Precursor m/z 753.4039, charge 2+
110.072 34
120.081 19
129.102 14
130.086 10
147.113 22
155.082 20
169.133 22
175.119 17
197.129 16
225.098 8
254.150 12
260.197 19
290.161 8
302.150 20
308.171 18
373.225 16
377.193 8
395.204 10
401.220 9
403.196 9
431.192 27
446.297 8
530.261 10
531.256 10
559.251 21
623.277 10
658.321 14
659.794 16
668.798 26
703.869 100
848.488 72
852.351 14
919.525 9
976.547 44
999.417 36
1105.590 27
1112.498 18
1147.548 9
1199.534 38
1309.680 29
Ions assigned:
m/z 147.113: y1 +K
m/z 260.197: y2 +L
m/z 446.297: y4 +SV
m/z 848.488: y8
m/z 919.525: y9 +A
m/z 976.547: y10 +G
m/z 1105.590: y11 +E
m/z 1309.680: y13 +GF
m/z 703.869: y14++ +P
m/z 197.129: b2 +VP
m/z 254.150: b3 +G
m/z 401.220: b4 +F
m/z 530.261: b5 +E
m/z 658.321: b7 +GA
m/z 1147.548: b12
m/z 129.102: y1-H2O
m/z 130.086: y1-NH3
m/z 169.133: a2
m/z 373.225: a4
m/z 155.082: internal-PG
m/z 302.150: internal-PGF
m/z 403.196: internal-PTGF
m/z 431.192: internal-PGFE
m/z 559.251: internal-PGFEGA
m/z 120.081: Imm-F
Best match: VPGFEGAPTGFSVLK (secure)
PTMs: none; Formula: C71H108N16O20; Calculated monoisotopic mass: 1504.7926 Da; Bond coverage: 11 of 14; Species: Paracoccus denitrificans; Observed mass: 1504.793 Da; Order not fixed by the main ion series: P8-F11
Probably mixed in: AVHSIFGGDWMMR, 2+, precursor 753.85. Ions: y1 175.119, b3 308.171, b4 395.204, y4 623.277, y7 852.351, y8 999.417, y9 1112.498, y10 1199.534

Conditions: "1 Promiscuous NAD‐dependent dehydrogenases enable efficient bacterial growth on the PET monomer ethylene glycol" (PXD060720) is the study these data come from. The sample originates from Paracoccus denitrificans SD1. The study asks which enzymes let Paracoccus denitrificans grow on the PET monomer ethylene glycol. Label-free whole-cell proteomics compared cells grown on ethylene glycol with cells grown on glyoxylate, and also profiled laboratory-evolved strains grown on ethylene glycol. Sample details: material: cells. The protease used was trypsin. Acquisition details: instrument Orbitrap Exploris 480, fragmentation HCD.